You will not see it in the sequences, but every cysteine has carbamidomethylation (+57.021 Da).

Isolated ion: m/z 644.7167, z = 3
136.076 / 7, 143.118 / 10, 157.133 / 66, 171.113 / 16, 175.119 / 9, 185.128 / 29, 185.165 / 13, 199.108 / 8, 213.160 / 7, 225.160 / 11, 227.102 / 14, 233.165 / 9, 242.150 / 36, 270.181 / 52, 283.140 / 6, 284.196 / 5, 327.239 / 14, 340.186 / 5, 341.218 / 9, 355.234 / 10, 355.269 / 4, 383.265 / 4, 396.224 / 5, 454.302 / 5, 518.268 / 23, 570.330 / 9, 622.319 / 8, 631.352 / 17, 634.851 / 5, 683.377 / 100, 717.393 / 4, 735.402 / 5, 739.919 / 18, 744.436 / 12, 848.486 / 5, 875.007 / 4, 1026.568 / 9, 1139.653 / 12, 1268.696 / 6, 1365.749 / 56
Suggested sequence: AIGLVIPELN[Ammonia-loss]GKLIGSAQR
Certainty: 0.70
Annotated peaks:
136.076 / 7 = ?, 143.118 / 10 = IG-CO internal, 157.133 / 66 = a_2, 171.113 / 16 = IG internal, 175.119 / 9 = y_1, 185.128 / 29 = b_2, 185.165 / 13 = LV-CO internal, 199.108 / 8 = PE-CO internal, 213.160 / 7 = LV internal, 225.160 / 11 = ?, 227.102 / 14 = PE internal, 233.165 / 9 = ?, 242.150 / 36 = b_3, 270.181 / 52 = GLV internal, 283.140 / 6 = N[Ammonia-loss]GK internal, 284.196 / 5 = IGL internal, 327.239 / 14 = a_4, 340.186 / 5 = IPE internal, 341.218 / 9 = ?, 355.234 / 10 = b_4, 355.269 / 4 = KLI internal, 383.265 / 4 = IGLV internal, 396.224 / 5 = LN[Ammonia-loss]GK internal, 454.302 / 5 = b_5, 518.268 / 23 = y_5, 570.330 / 9 = y_11^2, 622.319 / 8 = PELN[Ammonia-loss]GK internal, 631.352 / 17 = y_6, 634.851 / 5 = y_12^2, 683.377 / 100 = y_13^2, 717.393 / 4 = ?, 735.402 / 5 = ?, 739.919 / 18 = y_14^2, 744.436 / 12 = y_7, 848.486 / 5 = ?, 875.007 / 4 = ?, 1026.568 / 9 = y_10, 1139.653 / 12 = y_11, 1268.696 / 6 = y_12, 1365.749 / 56 = y_13

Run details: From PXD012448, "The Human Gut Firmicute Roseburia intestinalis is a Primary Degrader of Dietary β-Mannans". Sample species: Roseburia intestinalis L1-82. Sample details: strain: L1-82; genome: PRJNA30005; medium: YCFA with 0.5% glucose; time: mid-exponential phase. Digestion protease: trypsin. Instrument = Q Exactive; fragmentation = HCD.